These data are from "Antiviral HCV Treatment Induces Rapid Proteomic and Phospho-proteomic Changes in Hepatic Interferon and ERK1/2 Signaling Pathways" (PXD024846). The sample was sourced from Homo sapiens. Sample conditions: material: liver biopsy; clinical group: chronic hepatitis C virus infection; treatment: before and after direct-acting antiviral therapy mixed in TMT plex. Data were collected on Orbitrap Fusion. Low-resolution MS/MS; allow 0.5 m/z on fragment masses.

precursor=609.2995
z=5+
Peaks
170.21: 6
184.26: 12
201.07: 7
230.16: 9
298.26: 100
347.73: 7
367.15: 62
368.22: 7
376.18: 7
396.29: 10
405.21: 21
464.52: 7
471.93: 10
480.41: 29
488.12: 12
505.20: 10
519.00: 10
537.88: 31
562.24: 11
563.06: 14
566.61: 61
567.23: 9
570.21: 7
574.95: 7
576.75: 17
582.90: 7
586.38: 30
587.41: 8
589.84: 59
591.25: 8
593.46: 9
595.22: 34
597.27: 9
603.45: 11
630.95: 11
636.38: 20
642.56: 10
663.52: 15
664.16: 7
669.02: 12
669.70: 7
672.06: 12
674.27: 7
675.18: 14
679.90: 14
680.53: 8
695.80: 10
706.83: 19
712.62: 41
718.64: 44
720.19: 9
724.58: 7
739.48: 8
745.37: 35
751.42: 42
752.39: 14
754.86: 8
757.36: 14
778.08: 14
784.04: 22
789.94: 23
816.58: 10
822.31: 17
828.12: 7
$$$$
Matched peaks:
| m/z | ion |
|---|---|
| 298.26 | b(3)²⁺ |
| 367.15 | b(1) |
| 589.84 | p-H3PO4⁵⁺ |
| 595.22 | b(3) |
| 537.88 | y(7)²⁺ |
| 480.41 | y(6)²⁺ or b(2) |
| 405.21 | b(5)²⁺ |
| 778.08 | y(11)²⁺ |
| 184.26 | b(1)²⁺ |
| 488.12 | y(4) |
| 597.27 | b(8)²⁺ |
| 567.23 | a(3) |
| 368.22 | b(1) M+1 |
| 347.73 | b(4)²⁺ |
Putative IDs:
  [+229.1629]-HLDVDLDRQS[+79.9663]LSS[+79.9663]IDK[+229.1629]NPSER	0.35
  [+229.1629]-HLDVDLDRQS[+79.9663]LSSIDK[+229.1629]NPS[+79.9663]ER	0.30
  [+229.1629]-HLDVDLDRQS[+79.9663]LS[+79.9663]SIDK[+229.1629]NPSER	0.25
Too few site-determining ions to place the modification firmly.
Protein match: Brefeldin A-inhibited guanine nucleotide-exchange protein 2 (ARFGEF2, Q9Y6D5); Location: 1502-1522; Neutral mass: 3041.461 Da